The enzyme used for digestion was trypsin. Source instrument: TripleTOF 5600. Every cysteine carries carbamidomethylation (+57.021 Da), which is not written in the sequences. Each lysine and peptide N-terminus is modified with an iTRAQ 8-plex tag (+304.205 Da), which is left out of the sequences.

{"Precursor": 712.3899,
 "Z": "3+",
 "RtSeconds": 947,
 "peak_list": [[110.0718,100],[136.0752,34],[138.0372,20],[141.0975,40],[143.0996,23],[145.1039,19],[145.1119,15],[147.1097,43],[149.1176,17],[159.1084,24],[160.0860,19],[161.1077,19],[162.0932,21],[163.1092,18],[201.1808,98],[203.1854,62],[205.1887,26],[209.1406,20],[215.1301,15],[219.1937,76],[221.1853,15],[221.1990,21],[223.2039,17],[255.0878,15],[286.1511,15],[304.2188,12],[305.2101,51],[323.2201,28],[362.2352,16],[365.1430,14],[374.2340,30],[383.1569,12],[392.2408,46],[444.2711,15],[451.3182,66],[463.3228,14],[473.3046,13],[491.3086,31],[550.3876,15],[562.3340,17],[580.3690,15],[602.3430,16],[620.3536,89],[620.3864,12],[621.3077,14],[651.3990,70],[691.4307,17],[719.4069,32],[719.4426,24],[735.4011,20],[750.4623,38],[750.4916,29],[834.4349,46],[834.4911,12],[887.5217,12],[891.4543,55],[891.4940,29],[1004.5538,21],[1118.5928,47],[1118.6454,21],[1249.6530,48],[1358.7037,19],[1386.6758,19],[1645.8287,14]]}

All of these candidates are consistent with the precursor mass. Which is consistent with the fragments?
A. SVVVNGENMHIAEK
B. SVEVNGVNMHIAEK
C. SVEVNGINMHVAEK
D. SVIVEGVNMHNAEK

Best fit: C
Matched b and y ion counts: 5 for A, 6 for B, 9 for C and 5 for D.

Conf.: 0.99
Assignments:
  451.3182 y1 +K
  580.3690 y2 +E
  651.3990 y3 +A
  750.4623 y4 +V
  887.5217 y5 +H
  444.2711 y5 2+
  392.2408 b1 +S
  491.3086 b2 +V
  620.3536 b3 +E
  473.3046 b2-H2O
  602.3430 b3-H2O
  834.4349 b13-NH3 2+
  463.3228 a2
  110.0718 H immonium
  305.2101 intact tag